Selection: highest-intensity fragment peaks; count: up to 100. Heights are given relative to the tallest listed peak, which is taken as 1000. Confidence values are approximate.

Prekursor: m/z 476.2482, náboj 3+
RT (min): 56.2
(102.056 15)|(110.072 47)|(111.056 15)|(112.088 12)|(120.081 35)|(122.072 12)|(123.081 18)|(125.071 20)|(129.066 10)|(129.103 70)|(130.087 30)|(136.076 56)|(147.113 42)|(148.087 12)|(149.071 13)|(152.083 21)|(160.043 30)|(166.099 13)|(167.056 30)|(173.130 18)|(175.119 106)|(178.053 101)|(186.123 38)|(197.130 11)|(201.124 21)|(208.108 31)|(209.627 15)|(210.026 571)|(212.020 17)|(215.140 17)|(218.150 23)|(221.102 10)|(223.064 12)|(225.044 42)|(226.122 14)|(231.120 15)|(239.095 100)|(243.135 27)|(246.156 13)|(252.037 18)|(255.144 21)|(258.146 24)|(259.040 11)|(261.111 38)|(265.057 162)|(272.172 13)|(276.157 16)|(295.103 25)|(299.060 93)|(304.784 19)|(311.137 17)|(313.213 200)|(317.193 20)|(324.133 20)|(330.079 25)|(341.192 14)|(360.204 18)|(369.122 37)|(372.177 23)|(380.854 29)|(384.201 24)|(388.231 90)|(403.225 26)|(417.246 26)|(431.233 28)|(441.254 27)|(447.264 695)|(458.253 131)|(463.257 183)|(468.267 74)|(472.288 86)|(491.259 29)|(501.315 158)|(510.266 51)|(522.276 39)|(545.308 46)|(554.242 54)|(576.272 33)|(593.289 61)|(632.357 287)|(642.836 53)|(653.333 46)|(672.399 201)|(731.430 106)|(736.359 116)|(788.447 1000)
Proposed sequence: AAVMEHGVMLAAAR (near certain, 99%)
Precursor error: +0.5 ppm
Explained intensity: 34%
Taxon: Chlamydomonas reinhardtii
Residues whose order the peaks leave open: V3-E5
Fragment annotation:
y1 175.119
y2 246.156
y3 317.193
y4 388.231
y5 501.315
y6 632.357
y7 731.430
y8 788.447
y9 2+ 463.257
y12 2+ 642.836
b2-H2O 125.071
internal EHG 324.133
E immonium 102.056
H immonium 110.072
R-NH3 immonium 112.088

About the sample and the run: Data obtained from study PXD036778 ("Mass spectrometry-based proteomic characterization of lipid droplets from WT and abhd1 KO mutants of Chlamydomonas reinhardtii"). Sample species: Chlamydomonas reinhardtii. Lipid droplets isolated by sucrose gradient flotation from French-press lysed N-starved cells, detergent and salt washed, trypsin digested, nanoLC-MS/MS on Q Exactive HF, label-free. The sample: material: isolated lipid droplets; treatment: nitrogen starvation; genotype: abhd1-2 knockout. Digestion was done with trypsin. These spectra were measured on Q Exactive HF.